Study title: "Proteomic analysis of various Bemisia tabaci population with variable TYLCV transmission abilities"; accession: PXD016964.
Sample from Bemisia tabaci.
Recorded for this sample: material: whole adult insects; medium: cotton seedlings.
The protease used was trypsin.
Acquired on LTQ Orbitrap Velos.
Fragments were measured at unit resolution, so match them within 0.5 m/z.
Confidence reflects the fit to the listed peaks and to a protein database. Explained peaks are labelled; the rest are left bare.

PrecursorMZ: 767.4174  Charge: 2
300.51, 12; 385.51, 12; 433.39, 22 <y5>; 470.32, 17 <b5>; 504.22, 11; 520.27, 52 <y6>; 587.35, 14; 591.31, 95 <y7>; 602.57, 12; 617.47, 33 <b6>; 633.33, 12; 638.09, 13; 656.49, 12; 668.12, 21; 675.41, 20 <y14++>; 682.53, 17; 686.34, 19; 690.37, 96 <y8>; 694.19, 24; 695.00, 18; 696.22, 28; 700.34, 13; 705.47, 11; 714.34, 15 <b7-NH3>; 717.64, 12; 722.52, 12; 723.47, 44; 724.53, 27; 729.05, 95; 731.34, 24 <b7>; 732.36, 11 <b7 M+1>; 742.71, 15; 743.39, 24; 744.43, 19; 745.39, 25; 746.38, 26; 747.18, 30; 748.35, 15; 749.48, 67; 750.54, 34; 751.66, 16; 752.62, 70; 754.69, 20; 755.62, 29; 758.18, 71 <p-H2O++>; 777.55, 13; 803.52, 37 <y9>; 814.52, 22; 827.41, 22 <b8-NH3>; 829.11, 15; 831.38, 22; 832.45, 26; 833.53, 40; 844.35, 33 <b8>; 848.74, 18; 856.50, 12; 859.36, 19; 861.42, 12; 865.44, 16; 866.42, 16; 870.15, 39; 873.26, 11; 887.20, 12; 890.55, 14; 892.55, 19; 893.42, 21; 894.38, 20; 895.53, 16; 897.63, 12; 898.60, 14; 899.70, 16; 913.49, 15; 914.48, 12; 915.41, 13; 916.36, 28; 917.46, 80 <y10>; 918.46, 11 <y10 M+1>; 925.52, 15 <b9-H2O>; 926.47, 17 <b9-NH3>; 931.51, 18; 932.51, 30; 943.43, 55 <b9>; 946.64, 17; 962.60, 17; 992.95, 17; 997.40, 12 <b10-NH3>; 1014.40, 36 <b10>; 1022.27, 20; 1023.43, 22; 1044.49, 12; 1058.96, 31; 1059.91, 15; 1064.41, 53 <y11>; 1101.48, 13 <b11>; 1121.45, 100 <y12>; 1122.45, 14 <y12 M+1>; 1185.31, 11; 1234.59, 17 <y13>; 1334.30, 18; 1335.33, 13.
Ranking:
- LADLGFNLVASGGTAK, 0.99
Error: +0.3 ppm; Matched intensity: 38%; Cleavages seen: 10 of 15; Species: Bemisia tabaci